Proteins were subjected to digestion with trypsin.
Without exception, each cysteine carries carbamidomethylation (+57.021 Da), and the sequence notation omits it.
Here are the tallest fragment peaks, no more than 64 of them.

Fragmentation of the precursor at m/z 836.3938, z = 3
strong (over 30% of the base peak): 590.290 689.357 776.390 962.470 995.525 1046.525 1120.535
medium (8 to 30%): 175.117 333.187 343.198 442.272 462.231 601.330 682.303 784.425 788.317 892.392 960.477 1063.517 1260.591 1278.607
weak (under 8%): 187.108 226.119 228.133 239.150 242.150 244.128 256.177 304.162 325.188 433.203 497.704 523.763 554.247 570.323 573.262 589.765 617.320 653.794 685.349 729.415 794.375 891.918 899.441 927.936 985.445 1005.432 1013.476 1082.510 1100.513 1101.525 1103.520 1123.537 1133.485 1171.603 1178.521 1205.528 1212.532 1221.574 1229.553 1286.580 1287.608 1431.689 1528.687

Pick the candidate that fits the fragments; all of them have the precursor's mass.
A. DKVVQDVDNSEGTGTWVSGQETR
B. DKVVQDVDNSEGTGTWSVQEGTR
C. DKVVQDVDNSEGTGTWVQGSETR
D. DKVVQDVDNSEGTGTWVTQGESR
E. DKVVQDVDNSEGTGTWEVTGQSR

Candidate B: DKVVQDVDNSEGTGTWSVQEGTR. Matched b and y ions stand at 19 for A, 22 for B, 18 for C, 18 for D and 18 for E.

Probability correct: 0.99
Interpreted peaks:
- 175.12: y1
- 187.11: internal SV
- 226.12: b2-H2O
- 228.13: internal VQ
- 244.13: b2
- 325.19: b3-H2O
- 333.19: y3
- 343.20: b3
- 442.27: b4
- 462.23: y4
- 570.32: b5
- 573.26: y5-NH3
- 590.29: y5
- 685.35: b6
- 689.36: y6
- 776.39: y7
- 784.43: b7
- 899.44: b8
- 962.47: y8
- 1013.48: b9
- 1063.52: y9
- 1082.51: b10-H2O
- 1100.51: b10
- 1101.53: b10 13C
- 1103.52: y10-NH3
- 1120.54: y10
- 1123.54: y21-H2O++
- 1212.53: b11-NH3
- 1221.57: y11
- 1229.55: b11
- 1260.59: y12-H2O
- 1278.61: y12
- 1286.58: b12
- 1528.69: b15-NH3